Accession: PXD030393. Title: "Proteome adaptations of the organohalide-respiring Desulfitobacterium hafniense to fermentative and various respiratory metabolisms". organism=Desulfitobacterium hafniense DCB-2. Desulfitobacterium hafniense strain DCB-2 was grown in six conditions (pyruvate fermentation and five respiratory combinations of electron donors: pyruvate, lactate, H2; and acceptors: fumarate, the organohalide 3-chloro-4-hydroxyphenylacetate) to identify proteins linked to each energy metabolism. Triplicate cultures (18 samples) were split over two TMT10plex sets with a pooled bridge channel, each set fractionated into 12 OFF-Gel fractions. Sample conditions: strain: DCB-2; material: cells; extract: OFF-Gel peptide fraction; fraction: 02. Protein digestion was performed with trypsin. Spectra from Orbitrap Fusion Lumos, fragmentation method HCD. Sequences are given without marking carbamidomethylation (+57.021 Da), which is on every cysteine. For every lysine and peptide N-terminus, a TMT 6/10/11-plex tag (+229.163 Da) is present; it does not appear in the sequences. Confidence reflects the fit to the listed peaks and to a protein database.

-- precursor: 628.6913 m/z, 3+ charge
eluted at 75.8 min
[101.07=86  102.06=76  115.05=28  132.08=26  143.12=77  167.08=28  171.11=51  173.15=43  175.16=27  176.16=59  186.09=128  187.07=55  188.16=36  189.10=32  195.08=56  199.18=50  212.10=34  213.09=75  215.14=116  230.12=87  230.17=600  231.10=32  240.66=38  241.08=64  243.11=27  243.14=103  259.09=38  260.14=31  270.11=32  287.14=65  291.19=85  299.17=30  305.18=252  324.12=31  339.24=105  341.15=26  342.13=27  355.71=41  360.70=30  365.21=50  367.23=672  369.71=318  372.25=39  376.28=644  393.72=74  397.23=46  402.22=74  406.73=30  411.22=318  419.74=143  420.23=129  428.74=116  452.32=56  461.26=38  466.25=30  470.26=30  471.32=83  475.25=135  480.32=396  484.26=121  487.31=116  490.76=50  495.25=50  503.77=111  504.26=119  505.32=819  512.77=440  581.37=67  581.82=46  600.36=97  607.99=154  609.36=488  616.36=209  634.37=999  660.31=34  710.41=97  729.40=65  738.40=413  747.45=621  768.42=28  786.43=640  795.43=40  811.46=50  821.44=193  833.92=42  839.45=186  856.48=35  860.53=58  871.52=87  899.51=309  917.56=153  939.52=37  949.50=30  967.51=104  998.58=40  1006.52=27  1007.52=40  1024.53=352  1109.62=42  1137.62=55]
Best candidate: HLEETQGLLEEK
Match confidence: 0.99
Modifications: only the fixed ones; Calculated monoisotopic mass: 1883.0406 Da; From protein: Peptide chain release factor 1 (prfA, B8FZ76); Organism: Desulfitobacterium hafniense; Neutral mass: 1883.052 Da; Residues the ladder does not order: none
Assignments:
- y1, 376.28
- y2, 505.32
- y3, 634.37
- y4, 747.45
- y5, 860.53
- y6, 917.56
- b1, 367.23
- b2, 480.32
- b2²⁺, 240.66
- b3, 609.36
- b3²⁺, 305.18
- b4, 738.40
- b4²⁺, 369.71
- b5, 839.45
- b5²⁺, 420.23
- b6, 967.51
- b6²⁺, 484.26
- b7, 1024.53
- b7²⁺, 512.77
- b8, 1137.62
- y2-H2O, 487.31
- y3-H2O, 616.36
- b4-H2O²⁺, 360.70
- b5-H2O, 821.44
- b5-H2O²⁺, 411.22
- b6-H2O, 949.50
- b6-H2O²⁺, 475.25
- b7-H2O, 1006.52
- b7-NH3, 1007.52
- b7-H2O²⁺, 503.77
- b7-NH3²⁺, 504.26
- a1, 339.24
- a2, 452.32
- a3, 581.37
- a4, 710.41
- a5, 811.46
- a6, 939.52
- a8, 1109.62
- GL-CO internal, 143.12
- GL internal, 171.11
- QG internal, 186.09
- TQ-H2O internal, 212.10
- ET-H2O internal, 213.09
- LE-CO internal, 215.14
- TQ internal, 230.12
- ET internal, 231.10
- EE-H2O internal, 241.08
- LE internal, 243.14
- EE internal, 259.09
- TQG internal, 287.14
- QGL internal, 299.17
- imm. Q, 101.07
- imm. E, 102.06
- cleaved tag, 230.17